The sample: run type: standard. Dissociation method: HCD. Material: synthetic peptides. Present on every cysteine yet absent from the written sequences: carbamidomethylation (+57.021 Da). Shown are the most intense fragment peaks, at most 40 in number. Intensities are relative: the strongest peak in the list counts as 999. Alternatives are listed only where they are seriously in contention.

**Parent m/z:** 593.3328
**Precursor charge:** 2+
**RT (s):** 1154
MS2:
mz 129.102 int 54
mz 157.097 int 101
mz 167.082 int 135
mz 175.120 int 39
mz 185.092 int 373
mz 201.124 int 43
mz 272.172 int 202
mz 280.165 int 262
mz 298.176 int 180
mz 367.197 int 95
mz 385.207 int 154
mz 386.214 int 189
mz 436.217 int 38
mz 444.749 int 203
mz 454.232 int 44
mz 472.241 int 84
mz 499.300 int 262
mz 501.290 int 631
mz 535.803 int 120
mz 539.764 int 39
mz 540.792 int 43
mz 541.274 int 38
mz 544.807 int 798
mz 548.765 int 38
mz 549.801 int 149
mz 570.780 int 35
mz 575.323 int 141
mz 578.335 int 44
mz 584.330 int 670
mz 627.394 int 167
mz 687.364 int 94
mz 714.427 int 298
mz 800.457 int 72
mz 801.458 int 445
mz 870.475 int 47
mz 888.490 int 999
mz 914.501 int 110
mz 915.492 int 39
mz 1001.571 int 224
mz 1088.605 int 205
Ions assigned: 175.120: y1 +R, 272.172: y2 +P, 386.214: y3 +N, 499.300: y4 +L, 627.394: y5 +K, 714.427: y6 +S, 801.458: y7 +S, 888.490: y8 +S, 444.749: y8++, 1001.571: y9 +I, 501.290: y9++, 1088.605: y10 +S, 544.807: y10++, 185.092: b2 +PS, 298.176: b3 +I, 385.207: b4 +S, 472.241: b5 +S, 687.364: b7 +SK, 800.457: b8 +L, 914.501: b9 +N, 870.475: y8-H2O, 535.803: y10-H2O++, 167.082: b2-H2O, 280.165: b3-H2O, 367.197: b4-H2O, 454.232: b5-H2O, 157.097: a2, 584.330: prec-H2O++, 201.124: internal SI
Candidates, best first:
1) PSISSSKLNPR (firm, 99%)
Error: -0.2 ppm | Cleavages seen: 10 of 10 | Neutral mass: 1184.651 Da